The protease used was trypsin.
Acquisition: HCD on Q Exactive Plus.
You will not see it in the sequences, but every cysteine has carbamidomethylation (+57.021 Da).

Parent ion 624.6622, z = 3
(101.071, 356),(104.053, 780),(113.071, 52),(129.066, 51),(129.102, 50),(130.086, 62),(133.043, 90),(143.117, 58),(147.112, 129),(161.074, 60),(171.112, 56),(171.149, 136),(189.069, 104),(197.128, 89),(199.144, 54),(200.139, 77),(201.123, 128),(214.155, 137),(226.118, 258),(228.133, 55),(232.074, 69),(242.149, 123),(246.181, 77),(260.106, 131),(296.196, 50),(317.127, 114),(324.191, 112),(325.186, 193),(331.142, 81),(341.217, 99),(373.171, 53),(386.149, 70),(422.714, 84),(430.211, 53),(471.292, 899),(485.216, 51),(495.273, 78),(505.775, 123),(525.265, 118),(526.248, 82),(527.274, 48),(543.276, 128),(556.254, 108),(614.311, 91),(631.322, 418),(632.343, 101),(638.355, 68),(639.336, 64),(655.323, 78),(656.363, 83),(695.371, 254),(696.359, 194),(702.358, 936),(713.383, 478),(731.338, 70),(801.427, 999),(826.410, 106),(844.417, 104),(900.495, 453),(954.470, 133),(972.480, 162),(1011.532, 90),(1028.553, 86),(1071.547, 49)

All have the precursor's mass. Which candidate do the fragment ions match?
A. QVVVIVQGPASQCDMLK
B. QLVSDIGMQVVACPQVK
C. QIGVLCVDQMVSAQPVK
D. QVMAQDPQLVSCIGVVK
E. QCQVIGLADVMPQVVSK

QLVSDIGMQVVACPQVK, choice B.

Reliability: 0.99
Identified fragments: y7 = 801.427, y6 = 702.358, y4 = 471.292, M immonium = 104.053, b7 = 713.383, y8 = 900.495, y5 = 631.322, a1 = 101.071, internal PQ = 226.118, b7-H2O = 695.371, b7-NH3 = 696.359, internal PQV = 325.186, b9 = 972.480, a2 = 214.155, internal VV-CO = 171.149, b9-H2O = 954.470, internal MQ = 260.106, y1 = 147.112, b5 = 543.276, b2 = 242.149, b5-H2O = 525.265, internal GMQ = 317.127, b3-NH3 = 324.191, b8-H2O = 826.410, internal GM = 189.069, b8 = 844.417, b3 = 341.217, C(cam) immonium = 133.043, y9-NH3 = 1011.532, y9 = 1028.553, b6 = 656.363, b5-NH3 = 526.248, internal VAC = 331.142, y2 = 246.181, internal QV-CO = 200.139, internal CPQ = 386.149, internal AC = 232.074, b6-H2O = 638.355, b6-NH3 = 639.336, y1-NH3 = 130.086, internal GM-CO = 161.074, internal IG-CO = 143.117, internal IG = 171.112, internal QV = 228.133, internal VV = 199.144, internal IGMQ = 430.211, internal SDIG = 373.171, internal CPQV = 485.216, y1-H2O = 129.102, b10 = 1071.547